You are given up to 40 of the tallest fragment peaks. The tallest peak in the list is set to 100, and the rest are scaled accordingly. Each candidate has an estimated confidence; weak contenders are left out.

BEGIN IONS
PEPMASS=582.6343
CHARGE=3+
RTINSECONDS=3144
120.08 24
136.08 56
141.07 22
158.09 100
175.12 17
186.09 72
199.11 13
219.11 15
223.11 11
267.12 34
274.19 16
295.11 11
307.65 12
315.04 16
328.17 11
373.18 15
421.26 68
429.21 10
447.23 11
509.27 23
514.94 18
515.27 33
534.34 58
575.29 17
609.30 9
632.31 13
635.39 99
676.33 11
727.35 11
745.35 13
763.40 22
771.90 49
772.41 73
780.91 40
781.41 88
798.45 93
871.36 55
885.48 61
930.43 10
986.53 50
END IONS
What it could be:
- NAPTFTQTSYTLFVR: 0.99
Formula: C80H120N20O24
Calculated mass: 1744.8784 Da
Matched intensity: 69%
Cleavages seen: 10 of 14
Observed mass: 1744.881 Da
Residues whose order the peaks leave open: N1-A2, P3-T6
Peaks accounted for:
- 120.08: immonium F
- 136.08: immonium Y
- 158.09: a2
- 175.12: y1
- 186.09: b2
- 199.11: internal PT
- 274.19: y2
- 421.26: y3
- 447.23: internal PTFT
- 534.34: y4
- 575.29: internal PTFTQ
- 632.31: b6
- 635.39: y5
- 676.33: internal PTFTQT
- 771.90: y13-H2O++
- 772.41: y13-H2O++ isotope
- 780.91: y13++
- 798.45: y6
- 885.48: y7
- 930.43: b9-H2O
- 986.53: y8

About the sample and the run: Taxon: Homo sapiens. These are HCD spectra.